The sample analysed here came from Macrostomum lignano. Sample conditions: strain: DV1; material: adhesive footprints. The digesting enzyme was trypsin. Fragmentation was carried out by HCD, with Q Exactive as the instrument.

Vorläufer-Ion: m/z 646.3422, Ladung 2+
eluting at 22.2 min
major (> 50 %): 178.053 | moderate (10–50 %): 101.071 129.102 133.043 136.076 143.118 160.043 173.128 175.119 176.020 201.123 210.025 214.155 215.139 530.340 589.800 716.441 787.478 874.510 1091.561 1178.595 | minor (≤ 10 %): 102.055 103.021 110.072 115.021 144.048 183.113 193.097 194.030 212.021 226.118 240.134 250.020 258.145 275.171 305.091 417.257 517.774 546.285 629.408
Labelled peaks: imm C(cam) at 133.04, a(2) at 173.13, y(1) at 175.12, b(2)-H2O at 183.11, b(2) at 201.12, b(3)-H2O at 240.13, b(3) at 258.15, int(SGC(cam)) at 305.09, y(3) at 417.26, y(9) 2+ at 517.77, y(4) at 530.34, y(10) 2+ at 546.29, y(11) 2+ at 589.80, y(5) at 629.41, y(6) at 716.44, y(7) at 787.48, y(8) at 874.51, y(10) at 1091.56, y(11) at 1178.60
Leading candidate: ISGC(cam)SASVLNKR, probability 99%
Modified residues: carbamidomethylation on C4
Formula: C52H94N18O18S
Bonds covered: 10 of 11
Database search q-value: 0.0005
Measured neutral mass: 1290.670 Da
Residues the ladder does not order: N10-K11